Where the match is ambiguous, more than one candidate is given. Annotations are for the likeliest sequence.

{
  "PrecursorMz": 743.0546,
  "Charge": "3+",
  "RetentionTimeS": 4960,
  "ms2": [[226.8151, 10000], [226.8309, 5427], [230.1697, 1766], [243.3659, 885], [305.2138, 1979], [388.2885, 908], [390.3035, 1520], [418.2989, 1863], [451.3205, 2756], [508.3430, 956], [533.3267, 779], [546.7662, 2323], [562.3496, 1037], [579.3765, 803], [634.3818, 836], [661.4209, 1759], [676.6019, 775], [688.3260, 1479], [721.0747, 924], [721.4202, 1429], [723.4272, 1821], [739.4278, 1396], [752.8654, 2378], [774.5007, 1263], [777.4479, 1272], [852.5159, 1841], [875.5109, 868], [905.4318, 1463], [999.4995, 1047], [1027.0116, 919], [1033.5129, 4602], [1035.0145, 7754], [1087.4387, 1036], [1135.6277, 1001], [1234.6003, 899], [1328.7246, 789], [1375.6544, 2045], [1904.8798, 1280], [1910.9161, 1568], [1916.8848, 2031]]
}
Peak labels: y1 +K(tmtpro) (451.3205), y2 +G (508.3430), y4 +QS (723.4272), y7^2 +MTD(na) (546.7662), y10 +PAD (1375.6544), y10^2 (688.3260), y14^2 (905.4318), b1 +(tmtpro)-L (418.2989), b4 +SFS (739.4278), b5 +L (852.5159), b8 +PAD (1135.6277), b3-H2O (634.3818), b4-H2O (721.4202), a1 (390.3035), intact tag (305.2138)
Candidate: (tmtpro)-LSFSLPADMTDQSGK(tmtpro) with a sodium ion in place of a proton (+21.982 Da); the site is not settled
Confidence: 90%
Neutral mass: 2226.142 Da

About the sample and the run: Enzymatic digestion was performed using trypsin. Tandem mass spectra were obtained on Orbitrap Fusion Lumos.